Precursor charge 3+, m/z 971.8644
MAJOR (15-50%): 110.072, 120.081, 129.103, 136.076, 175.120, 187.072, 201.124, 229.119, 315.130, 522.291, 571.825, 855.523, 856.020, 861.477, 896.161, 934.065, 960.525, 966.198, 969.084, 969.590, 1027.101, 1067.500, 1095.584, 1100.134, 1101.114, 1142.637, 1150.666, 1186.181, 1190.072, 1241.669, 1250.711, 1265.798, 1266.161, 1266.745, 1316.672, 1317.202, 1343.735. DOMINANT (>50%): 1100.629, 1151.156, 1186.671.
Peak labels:
m/z 175.120: y1
m/z 1265.798: y11
m/z 855.523: y15++
m/z 969.084: y18++
m/z 1100.134: y20++
m/z 1150.666: y21++
m/z 1186.181: y22++
m/z 229.119: b2
m/z 1241.669: y23-NH3++
m/z 201.124: a2
m/z 966.198: p-NH3+++
m/z 315.130: internal GEQ
m/z 110.072: Imm-H
m/z 120.081: Imm-F
m/z 856.020: y15++ iso1
m/z 969.590: y18++ iso1
Peptide call: EVGEQATFDAGVHGIHPDIIKLLGQLR (0.90)
Mods: none | Calculated mass: 2912.5508 Da | Intensity explained: 34% | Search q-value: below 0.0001 | Protein's organism: Nitratidesulfovibrio vulgaris | Measured neutral mass: 2912.571 Da | Residues whose order the peaks leave open: E1-V2, G3-Q5, F8-D9, A10-V12, H13-H16, P17-L26

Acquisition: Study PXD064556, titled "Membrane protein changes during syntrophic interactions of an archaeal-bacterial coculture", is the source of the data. Species in the dataset: Nitratidesulfovibrio vulgaris str. Hildenborough and Methanococcus maripaludis S2. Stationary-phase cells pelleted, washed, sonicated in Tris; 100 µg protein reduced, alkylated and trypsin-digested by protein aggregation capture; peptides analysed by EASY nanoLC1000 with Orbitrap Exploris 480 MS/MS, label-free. Sample conditions: material: whole cells; medium: CCMA medium, anaerobic, 37 °C; time: stationary phase. Digestion: trypsin. Which instrument and fragmentation? Orbitrap Exploris 480 and HCD.